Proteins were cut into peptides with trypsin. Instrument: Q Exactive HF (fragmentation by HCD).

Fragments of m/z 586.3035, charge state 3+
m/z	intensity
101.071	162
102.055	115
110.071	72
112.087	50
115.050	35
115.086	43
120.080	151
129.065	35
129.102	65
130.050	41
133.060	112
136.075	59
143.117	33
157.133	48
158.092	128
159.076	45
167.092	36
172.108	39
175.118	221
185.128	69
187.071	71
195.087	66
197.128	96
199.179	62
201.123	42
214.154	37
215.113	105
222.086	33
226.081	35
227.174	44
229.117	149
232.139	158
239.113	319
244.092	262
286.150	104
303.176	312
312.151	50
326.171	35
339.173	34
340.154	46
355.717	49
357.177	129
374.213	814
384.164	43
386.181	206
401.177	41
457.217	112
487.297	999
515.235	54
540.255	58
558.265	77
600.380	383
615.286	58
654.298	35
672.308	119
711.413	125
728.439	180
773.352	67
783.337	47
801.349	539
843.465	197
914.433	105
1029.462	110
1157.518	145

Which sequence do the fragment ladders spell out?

Precursor (3+) at m/z 586.3035: neutral mass 1755.889 Da.

With water plus a proton (19.018) as the starting point, the y ladder from the C-terminus reads:
y1 175.118: +156.100 = R
y2 232.139: +57.021 = G
y3 303.176: +71.037 = A
y4 374.213: +71.037 = A
y5 487.297: +113.084 = L/I
y6 600.380: +113.083 = L/I
y7 728.439: +128.059 = Q
y8 843.465: +115.026 = D
What is left from the last y ion to MH+: 913.43 = a gap, left open

From a start of one proton (1.007), the b ions read from the N-terminal end:
b2 239.113: +238.106 = maybe H + T; order not shown
b3 386.181: +147.068 = F
b4 457.217: +71.036 = A
b5 558.265: +101.048 = T
b6 615.286: +57.021 = G
b7 672.308: +57.022 = G
b8 801.349: +129.041 = E
b9 914.433: +113.084 = L/I
b10 1029.462: +115.029 = D
b11 1157.518: +128.056 = Q

Together the steps give [gap 238.106]FATGGELDQLLAAGR, with each open stretch written as its mass. Any L could be I.

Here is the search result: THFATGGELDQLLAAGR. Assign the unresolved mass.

- TH: calculated 238.107, observed 238.106
Total: 1755.890 Da calculated, 1755.889 Da from the precursor.

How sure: near certain
Marked peaks: 175.118 y1+; 232.139 y2+; 303.176 y3+; 374.213 y4+; 487.297 y5+; 600.380 y6+; 728.439 y7+; 843.465 y8+; 239.113 b2+; 386.181 b3+; 457.217 b4+; 558.265 b5+; 615.286 b6+; 672.308 b7+; 801.349 b8+; 401.177 b8++; 914.433 b9+; 1029.462 b10+; 515.235 b10++; 1157.518 b11+; 158.092 y1-NH3+; 215.113 y2-NH3+; 286.150 y3-NH3+; 711.413 y7-NH3+; 540.255 b5-H2O+; 654.298 b7-H2O+; 783.337 b8-H2O+; 773.352 a8+; 115.050 int(GG); 129.065 int(AG); 157.133 int(LA-CO); 159.076 int(TG); 185.128 int(LA); 187.071 int(GE); 199.179 int(LL-CO); 201.123 int(LD-CO); 227.174 int(LL); 229.117 int(LD); 244.092 int(DQ); 357.177 int(LDQ); 101.071 imm(Q); 102.055 imm(E); 110.071 imm(H); 112.087 imm(R-NH3); 120.080 imm(F)